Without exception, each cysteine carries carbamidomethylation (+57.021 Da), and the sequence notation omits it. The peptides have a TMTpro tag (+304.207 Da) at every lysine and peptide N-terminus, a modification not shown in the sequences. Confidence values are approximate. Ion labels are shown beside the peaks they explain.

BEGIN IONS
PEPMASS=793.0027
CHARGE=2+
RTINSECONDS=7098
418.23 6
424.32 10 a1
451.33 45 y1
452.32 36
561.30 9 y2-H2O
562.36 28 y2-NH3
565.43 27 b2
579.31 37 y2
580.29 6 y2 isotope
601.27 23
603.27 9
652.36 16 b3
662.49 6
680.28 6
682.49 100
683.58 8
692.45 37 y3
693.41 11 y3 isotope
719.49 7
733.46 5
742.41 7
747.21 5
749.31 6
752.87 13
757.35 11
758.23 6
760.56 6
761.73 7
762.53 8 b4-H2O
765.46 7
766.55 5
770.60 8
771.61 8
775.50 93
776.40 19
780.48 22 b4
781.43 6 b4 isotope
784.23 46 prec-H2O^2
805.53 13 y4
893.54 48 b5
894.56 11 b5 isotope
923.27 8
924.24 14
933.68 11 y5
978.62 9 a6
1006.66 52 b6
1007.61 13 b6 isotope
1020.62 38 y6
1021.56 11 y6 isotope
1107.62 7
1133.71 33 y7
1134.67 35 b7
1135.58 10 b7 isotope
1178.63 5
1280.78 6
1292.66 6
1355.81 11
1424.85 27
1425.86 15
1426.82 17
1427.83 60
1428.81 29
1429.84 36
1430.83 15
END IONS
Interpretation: FLSQLIQK [very high, 99%]
Formula: C62[13C]14H127N13[15N]4O18
Explained intensity: 47%
Protein's organism: Homo sapiens
Observed mass: 1583.991 Da
Order not shown by the fragments: none

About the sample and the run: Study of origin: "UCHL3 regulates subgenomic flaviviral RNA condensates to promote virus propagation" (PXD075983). The sample analysed here came from Homo sapiens. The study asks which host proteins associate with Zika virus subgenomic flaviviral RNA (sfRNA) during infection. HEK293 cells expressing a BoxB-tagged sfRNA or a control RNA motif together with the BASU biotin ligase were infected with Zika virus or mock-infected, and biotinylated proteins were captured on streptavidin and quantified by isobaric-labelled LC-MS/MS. Conditions of this sample: strain: HEK293; material: streptavidin pulldown of cell lysate; extract: biotinylated proteins (BASU proximity labelling, streptavidin enrichment); mixed conditions: ZIKV sfRNA-BoxB or control RNA motif, Zika virus or mock infection. Peptides were produced with trypsin as the protease. Acquired on Q Exactive HF with CID. Low-resolution MS/MS; allow 0.5 m/z on fragment masses.